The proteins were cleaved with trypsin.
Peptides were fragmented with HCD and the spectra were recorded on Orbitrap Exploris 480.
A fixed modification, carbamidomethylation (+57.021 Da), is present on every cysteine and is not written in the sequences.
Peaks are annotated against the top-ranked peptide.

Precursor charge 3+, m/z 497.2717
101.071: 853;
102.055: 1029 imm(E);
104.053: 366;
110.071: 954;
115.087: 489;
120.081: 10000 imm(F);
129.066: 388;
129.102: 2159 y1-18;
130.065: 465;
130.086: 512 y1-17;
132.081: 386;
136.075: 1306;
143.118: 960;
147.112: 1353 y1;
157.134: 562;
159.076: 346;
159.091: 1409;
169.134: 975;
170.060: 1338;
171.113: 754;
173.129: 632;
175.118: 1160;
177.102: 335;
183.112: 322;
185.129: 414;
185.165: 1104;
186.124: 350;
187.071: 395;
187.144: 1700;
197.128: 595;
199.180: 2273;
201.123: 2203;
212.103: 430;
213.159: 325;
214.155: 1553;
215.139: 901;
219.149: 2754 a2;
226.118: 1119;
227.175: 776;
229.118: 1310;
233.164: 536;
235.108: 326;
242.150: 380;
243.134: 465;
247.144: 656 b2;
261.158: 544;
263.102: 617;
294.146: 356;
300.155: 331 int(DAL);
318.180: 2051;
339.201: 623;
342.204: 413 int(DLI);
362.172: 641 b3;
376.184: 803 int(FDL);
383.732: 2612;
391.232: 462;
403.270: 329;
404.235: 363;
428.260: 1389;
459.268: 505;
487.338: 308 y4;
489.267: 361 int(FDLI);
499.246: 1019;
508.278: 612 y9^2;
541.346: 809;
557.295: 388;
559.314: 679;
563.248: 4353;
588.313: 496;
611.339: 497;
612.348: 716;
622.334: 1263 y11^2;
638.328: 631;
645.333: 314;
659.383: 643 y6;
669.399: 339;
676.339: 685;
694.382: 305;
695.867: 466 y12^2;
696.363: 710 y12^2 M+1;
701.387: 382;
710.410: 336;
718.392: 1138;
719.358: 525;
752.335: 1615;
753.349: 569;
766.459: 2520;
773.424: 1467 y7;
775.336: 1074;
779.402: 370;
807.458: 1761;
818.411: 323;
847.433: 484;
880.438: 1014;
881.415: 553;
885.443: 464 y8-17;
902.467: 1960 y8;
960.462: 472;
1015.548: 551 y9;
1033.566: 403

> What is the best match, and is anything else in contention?
VFDLIENGDALRK
Reliability: high

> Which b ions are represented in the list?
b2 and b3.